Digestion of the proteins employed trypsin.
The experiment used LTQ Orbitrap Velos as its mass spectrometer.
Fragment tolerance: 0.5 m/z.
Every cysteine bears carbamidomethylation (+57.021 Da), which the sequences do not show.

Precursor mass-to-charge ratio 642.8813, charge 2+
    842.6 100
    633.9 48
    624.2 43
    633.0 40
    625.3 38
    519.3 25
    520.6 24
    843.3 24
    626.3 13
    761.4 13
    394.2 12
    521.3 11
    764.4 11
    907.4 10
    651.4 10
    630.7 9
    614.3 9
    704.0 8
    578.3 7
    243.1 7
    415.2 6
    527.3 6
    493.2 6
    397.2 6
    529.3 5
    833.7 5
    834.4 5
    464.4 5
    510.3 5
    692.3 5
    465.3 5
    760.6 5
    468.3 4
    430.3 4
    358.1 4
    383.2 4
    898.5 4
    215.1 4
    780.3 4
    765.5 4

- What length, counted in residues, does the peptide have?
  The peptide has 10 residues.

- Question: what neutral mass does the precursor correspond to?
  The expression (m/z − 1.00728) × 2 evaluates to 1283.748 Da.

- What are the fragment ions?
  519.3 is y4, 651.4 is y5 +K(+4), 764.4 is y6 +L, 464.4 is y7 2+ +Y, 520.6 is y8 2+ +L, 578.3 is y9 2+ +D, 358.1 is b3 +EDL, 521.3 is b4 +Y, 493.2 is a4, 633.9 is p-H2O 2+, 765.5 is y6 iso1

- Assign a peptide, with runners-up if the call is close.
  EDLYLK(+4)PIQR(+6)
Certainty: very strong

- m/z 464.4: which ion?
  m/z 464.4 is assigned as y7 2+, that is, the last 7 residues (YLKPIQR), charge 2+.

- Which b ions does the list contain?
  b3 and b4.

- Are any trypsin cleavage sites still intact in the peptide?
  No, none.

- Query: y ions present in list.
  y4, y5, y6, y7, y8 and y9.